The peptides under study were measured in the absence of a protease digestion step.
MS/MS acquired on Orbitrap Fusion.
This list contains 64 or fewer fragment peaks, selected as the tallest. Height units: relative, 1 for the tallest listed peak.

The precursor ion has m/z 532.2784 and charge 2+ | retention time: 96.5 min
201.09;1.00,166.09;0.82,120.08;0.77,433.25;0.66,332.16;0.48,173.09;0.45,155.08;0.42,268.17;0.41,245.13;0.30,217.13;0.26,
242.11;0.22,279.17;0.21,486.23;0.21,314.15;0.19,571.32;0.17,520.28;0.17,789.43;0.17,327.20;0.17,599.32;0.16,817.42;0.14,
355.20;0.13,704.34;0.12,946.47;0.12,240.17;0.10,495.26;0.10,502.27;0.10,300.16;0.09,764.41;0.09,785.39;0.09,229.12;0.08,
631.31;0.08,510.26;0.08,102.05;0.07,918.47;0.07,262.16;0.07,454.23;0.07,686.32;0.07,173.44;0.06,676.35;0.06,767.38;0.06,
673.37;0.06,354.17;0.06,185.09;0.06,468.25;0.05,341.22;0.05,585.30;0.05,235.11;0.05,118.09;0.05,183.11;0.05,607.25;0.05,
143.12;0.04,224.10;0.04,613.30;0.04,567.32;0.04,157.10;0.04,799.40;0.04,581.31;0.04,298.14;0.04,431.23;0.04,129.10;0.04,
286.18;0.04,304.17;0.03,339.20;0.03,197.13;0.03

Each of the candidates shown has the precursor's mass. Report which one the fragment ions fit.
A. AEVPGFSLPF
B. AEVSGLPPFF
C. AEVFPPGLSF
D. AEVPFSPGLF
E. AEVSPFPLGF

D, sequence AEVPFSPGLF.

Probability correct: 0.99
Fragment matches:
b2 201.09
y1 166.09
imm(F) 120.08
y4 433.25
internal-PFS 332.16
a2 173.09
internal-PG 155.08
internal-PGL 268.17
internal-PF 245.13
internal-PF-CO 217.13
internal-SPG 242.11
y2 279.17
internal-PFSPG 486.23
internal-PFS-H2O 314.15
y5 520.28
internal-PFSPGL 599.32
internal-SPGL 355.20
y5-H2O 502.27
b3 300.16
y7 764.41
b8 785.39
internal-EV 229.12
b6 631.31
imm(E) 102.05
b8-H2O 767.38
internal-SP 185.09
internal-FS 235.11
internal-SPG-H2O 224.10
b6-H2O 613.30
internal-SP-CO 157.10
internal-VPFS 431.23
internal-VP 197.13